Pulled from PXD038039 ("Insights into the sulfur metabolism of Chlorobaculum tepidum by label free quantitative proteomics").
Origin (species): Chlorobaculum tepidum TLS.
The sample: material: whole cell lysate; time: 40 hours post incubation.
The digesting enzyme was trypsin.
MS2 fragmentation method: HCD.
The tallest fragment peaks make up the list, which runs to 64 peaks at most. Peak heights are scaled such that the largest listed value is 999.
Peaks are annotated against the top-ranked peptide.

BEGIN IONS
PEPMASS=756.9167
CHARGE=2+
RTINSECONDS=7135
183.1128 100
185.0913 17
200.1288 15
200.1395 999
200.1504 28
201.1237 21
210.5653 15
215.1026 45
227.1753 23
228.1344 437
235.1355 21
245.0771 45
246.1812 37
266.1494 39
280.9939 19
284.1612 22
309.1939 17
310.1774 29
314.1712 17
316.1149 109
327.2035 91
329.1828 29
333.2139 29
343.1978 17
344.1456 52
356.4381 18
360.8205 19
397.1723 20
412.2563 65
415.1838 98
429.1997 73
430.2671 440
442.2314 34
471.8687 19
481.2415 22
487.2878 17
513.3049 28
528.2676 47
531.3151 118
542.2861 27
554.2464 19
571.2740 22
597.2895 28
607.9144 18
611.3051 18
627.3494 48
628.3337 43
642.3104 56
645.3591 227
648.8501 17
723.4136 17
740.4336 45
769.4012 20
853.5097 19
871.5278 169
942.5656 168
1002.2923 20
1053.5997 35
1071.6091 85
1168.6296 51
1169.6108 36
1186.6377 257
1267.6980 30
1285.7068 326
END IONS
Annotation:
* 246.1812 = y2 +VK
* 333.2139 = y3 +S
* 430.2671 = y4 +P
* 531.3151 = y5 +T
* 645.3591 = y6 +N
* 871.5278 = y8 +II
* 942.5656 = y9 +A
* 1071.6091 = y10 +E
* 1186.6377 = y11 +D
* 1285.7068 = y12 +V
* 228.1344 = b2 +NI
* 327.2035 = b3 +V
* 442.2314 = b4 +D
* 571.2740 = b5 +E
* 642.3104 = b6 +A
* 412.2563 = y4-H2O
* 513.3049 = y5-H2O
* 627.3494 = y6-H2O
* 628.3337 = y6-NH3
* 740.4336 = y7-H2O
* 853.5097 = y8-H2O
* 1053.5997 = y10-H2O
* 1168.6296 = y11-H2O
* 1169.6108 = y11-NH3
* 1267.6980 = y12-H2O
* 309.1939 = b3-H2O
* 310.1774 = b3-NH3
* 554.2464 = b5-NH3
* 200.1395 = a2
* 185.0913 = internal PS
* 215.1026 = internal VD
* 227.1753 = internal II
* 245.0771 = internal DE
* 266.1494 = internal PSV-H2O
* 284.1612 = internal PSV
* 314.1712 = internal EAI
* 316.1149 = internal DEA
* 329.1828 = internal INT
* 344.1456 = internal VDE
* 415.1838 = internal VDEA
* 429.1997 = internal DEAI
Top hit: NIVDEAIINTPSVK
Reliability: confident
PTMs: none; Elemental formula: C66H113N17O23; Mass error: -0.4 ppm; Matched intensity: 89%; Bond coverage: 10 of 13; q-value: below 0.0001